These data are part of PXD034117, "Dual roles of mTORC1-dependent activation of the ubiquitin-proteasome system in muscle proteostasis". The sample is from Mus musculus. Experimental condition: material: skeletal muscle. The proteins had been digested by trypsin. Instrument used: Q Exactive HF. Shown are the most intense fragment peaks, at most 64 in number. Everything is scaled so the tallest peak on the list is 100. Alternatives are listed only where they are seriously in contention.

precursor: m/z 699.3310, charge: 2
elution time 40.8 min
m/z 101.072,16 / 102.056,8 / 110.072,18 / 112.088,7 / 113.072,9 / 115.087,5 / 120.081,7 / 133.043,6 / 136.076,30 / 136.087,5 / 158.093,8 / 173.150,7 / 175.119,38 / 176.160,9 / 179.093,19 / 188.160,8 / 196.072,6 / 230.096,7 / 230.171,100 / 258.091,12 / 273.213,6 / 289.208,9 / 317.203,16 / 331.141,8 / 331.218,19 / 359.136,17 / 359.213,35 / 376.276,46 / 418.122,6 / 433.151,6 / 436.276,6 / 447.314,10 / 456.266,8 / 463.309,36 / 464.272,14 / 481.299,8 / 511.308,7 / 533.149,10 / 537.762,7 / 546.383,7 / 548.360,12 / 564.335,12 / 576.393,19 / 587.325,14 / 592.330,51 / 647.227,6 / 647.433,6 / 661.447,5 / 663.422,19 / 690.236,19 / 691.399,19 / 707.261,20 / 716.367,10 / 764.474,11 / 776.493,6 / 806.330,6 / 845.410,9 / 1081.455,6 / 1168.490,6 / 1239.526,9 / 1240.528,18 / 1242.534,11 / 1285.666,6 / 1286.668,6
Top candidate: (tmt)-SFQVPC(cam)C(cam)DR (99%)
Modifications: a TMT 6/10/11-plex tag on the N-terminus, carbamidomethylation on C6 and carbamidomethylation on C7; Molecular formula: C55[13C]4H93N16[15N]O18S2; Theoretical neutral mass: 1396.6430 Da; Matched intensity: 42%; Bonds covered: 5 of 8; Taxon: Mus musculus
Assigned peaks:
imm Q: 101.072
imm R-NH3: 112.088
imm F: 120.081
imm C(cam): 133.043
y1-NH3: 158.093
y1: 175.119
whole tag: 230.171
a1: 289.208
b1: 317.203
int PC(cam)C(cam): 418.122
y3-NH3: 433.151
a2: 436.276
b2: 464.272
int PC(cam)C(cam)D: 533.149
a3: 564.335
b3: 592.330
y5-NH3: 690.236
b4: 691.399
y5: 707.261
y6: 806.330
y8: 1081.455